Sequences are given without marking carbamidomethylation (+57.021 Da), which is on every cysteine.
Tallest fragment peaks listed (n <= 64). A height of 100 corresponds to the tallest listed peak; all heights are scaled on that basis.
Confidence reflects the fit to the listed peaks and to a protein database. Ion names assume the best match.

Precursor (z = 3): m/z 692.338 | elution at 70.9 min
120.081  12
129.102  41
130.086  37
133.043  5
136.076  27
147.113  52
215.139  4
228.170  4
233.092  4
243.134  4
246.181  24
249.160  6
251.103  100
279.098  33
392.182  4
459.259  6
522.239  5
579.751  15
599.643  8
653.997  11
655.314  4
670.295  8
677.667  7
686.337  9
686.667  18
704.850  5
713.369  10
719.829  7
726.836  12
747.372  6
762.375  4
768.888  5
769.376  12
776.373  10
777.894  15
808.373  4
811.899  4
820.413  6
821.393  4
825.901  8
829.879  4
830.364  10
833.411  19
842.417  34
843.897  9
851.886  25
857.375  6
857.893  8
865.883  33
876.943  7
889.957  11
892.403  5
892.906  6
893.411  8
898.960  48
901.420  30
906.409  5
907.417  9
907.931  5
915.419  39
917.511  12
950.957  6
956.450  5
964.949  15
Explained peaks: none
Best match: no reliable match
Neutral mass: 2073.992 Da

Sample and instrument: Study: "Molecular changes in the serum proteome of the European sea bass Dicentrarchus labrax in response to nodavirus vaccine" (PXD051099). Material from Dicentrarchus labrax was analysed. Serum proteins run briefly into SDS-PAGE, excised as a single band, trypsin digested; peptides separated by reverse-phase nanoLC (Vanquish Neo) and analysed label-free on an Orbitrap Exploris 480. The sample: material: blood serum. Proteolytic enzyme: trypsin. The mass spectrometer was Orbitrap Exploris 480.